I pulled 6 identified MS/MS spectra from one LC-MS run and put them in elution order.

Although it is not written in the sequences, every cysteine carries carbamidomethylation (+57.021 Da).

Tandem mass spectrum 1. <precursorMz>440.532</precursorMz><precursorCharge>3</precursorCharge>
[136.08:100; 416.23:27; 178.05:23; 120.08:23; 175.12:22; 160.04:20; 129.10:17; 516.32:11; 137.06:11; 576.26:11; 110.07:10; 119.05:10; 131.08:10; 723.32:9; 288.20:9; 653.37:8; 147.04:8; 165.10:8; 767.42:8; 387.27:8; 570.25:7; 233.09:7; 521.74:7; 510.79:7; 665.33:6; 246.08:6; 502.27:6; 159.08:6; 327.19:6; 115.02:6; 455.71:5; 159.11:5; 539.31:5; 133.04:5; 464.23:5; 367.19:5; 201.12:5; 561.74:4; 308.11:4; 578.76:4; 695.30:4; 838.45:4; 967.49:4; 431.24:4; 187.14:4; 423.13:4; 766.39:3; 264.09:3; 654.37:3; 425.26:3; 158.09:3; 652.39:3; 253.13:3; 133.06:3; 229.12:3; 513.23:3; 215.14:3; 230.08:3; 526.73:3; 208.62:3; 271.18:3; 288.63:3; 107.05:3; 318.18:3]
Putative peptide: YNDCNHEVLR, 99%
Identified fragments: 110.07: H immonium; 133.04: C(cam) immonium; 136.08: Y immonium; 158.09: y1-NH3; 175.12: y1; 201.12: EV-CO internal; 229.12: EV internal; 230.08: ND internal; 271.18: y2-NH3; 288.20: y2; 318.18: y5-H2O^2; 327.19: y5^2; 387.27: y3; 455.71: y7-NH3^2; 464.23: y7^2; 513.23: y8-NH3^2; 516.32: y4; 521.74: y8^2; 570.25: y9-NH3^2; 578.76: y9^2; 653.37: y5; 767.42: y6
Likely co-fragmented peptide: LTYAAGQR, charge 2, m/z 440.24; its peaks: 215.14: b2; 431.24: y4; 502.27: y5; 665.33: y6; 766.39: y7

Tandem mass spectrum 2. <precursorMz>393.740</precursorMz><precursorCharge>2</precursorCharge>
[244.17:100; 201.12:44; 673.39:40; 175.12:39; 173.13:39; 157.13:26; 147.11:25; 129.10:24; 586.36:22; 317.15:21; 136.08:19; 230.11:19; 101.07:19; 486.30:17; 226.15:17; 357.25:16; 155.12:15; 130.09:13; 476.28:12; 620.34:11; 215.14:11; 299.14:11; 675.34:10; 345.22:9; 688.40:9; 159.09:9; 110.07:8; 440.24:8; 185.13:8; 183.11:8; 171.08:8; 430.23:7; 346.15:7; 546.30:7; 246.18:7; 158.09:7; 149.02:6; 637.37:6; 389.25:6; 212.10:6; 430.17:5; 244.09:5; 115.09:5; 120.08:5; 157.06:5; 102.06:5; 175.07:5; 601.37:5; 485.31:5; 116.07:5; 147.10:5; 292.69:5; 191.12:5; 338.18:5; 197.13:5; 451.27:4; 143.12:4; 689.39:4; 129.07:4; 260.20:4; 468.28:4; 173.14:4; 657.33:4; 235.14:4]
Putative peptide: LSTQLPK, 99%
Identified fragments: 101.07: Q immonium; 129.10: y1-H2O; 130.09: y1-NH3; 147.11: y1; 173.13: a2; 183.11: b2-H2O; 201.12: b2; 226.15: y2-H2O; 244.17: y2; 299.14: STQ-H2O internal; 317.15: STQ internal; 357.25: y3; 430.23: b4; 468.28: y4-NH3; 485.31: y4; 586.36: y5; 673.39: y6

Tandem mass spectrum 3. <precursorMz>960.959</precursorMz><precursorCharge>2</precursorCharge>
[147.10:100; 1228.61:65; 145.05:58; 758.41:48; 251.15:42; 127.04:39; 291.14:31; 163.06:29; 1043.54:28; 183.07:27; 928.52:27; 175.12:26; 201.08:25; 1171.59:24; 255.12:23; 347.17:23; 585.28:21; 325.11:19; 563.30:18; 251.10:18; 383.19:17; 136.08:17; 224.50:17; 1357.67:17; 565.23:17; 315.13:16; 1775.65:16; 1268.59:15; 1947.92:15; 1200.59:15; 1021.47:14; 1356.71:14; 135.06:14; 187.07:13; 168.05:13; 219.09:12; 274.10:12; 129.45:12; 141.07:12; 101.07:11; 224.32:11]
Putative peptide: YSGEQQGGADAVNQDILR, 90%
Identified fragments: 101.07: Q immonium; 136.08: Y immonium; 175.12: y1; 251.10: b2; 274.10: SGE internal; 315.13: GEQ internal; 565.23: b5; 758.41: y6; 928.52: y8; 1043.54: y9; 1171.59: y11; 1228.61: y12; 1356.71: y13

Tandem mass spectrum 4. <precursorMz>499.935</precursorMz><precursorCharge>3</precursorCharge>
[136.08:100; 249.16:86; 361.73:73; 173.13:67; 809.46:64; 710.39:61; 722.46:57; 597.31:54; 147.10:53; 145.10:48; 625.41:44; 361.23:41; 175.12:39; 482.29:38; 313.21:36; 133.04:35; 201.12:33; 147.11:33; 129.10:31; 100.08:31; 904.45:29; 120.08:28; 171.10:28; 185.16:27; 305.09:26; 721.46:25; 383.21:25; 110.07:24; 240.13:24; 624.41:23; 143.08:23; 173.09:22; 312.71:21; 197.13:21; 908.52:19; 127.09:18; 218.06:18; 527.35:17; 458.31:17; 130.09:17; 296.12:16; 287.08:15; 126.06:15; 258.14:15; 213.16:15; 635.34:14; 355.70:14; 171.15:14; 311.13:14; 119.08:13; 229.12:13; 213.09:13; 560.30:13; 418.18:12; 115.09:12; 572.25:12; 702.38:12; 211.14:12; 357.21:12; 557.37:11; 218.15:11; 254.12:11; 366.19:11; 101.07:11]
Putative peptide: ATCGSLVVIDVHAR, 99%
Identified fragments: 110.07: H immonium; 133.04: C(cam) immonium; 145.10: a2; 173.09: b2; 175.12: y1; 240.13: GSL-H2O internal; 258.14: GSL internal; 287.08: CGS-H2O internal; 305.09: CGS internal; 355.70: y6^2; 357.21: GSLV internal; 366.19: y3-NH3; 383.21: y3; 418.18: CGSL internal; 482.29: y4; 572.25: b6-H2O; 597.31: y5; 710.39: y6; 809.46: y7; 908.52: y8

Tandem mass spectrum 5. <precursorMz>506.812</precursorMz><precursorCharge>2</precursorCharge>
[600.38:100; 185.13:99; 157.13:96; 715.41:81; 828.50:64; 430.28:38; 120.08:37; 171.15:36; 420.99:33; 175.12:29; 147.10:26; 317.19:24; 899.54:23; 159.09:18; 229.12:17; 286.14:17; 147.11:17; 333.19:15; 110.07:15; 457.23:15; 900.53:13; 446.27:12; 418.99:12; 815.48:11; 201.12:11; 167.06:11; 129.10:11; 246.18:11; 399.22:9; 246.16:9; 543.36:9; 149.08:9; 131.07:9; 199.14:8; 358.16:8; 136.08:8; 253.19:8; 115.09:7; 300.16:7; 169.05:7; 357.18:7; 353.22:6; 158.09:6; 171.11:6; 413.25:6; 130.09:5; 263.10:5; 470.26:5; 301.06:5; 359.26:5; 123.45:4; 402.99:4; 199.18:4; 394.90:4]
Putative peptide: LALDGLIAAR, 99%
Identified fragments: 157.13: a2; 158.09: y1-NH3; 171.11: GL internal; 175.12: y1; 185.13: b2; 201.12: LD-CO internal; 229.12: LD internal; 246.16: y2; 286.14: LDG internal; 317.19: y3; 357.18: ALDG internal; 399.22: LDGL internal; 413.25: y4-NH3; 430.28: y4; 470.26: b5; 543.36: y5; 600.38: y6; 715.41: y7; 828.50: y8; 899.54: y9

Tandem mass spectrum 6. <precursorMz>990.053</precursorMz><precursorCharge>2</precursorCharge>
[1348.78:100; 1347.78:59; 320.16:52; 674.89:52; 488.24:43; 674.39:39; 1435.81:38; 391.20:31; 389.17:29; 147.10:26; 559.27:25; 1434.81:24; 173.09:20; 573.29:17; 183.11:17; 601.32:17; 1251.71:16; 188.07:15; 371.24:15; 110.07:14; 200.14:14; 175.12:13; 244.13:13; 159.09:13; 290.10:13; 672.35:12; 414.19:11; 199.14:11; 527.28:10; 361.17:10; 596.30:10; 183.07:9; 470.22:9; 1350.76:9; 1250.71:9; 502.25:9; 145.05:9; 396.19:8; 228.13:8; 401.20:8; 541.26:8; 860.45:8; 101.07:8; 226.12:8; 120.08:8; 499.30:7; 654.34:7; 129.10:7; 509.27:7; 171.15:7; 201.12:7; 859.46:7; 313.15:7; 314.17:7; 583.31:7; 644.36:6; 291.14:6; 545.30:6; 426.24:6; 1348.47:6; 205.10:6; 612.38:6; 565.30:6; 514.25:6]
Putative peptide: TAATSLSPPASQAALLQPVR, 90%
Identified fragments: 101.07: Q immonium; 173.09: b2; 175.12: y1; 226.12: b3-H2O; 244.13: b3; 371.24: y3; 414.19: b5-H2O; 499.30: y4; 527.28: b6-H2O; 545.30: b6; 612.38: y5; 674.39: y13^2; 674.89: y13^2 13C; 1347.78: y13; 1434.81: y14; 1435.81: y14 13C

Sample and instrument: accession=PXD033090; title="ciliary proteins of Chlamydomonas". This one is from Chlamydomonas reinhardtii. Conditions of this sample: strain: 21gr (CC-1690, mt+); genotype: wild type; material: cilia. Proteins were cut into peptides with trypsin. How were the spectra acquired? On Q Exactive HF, using HCD.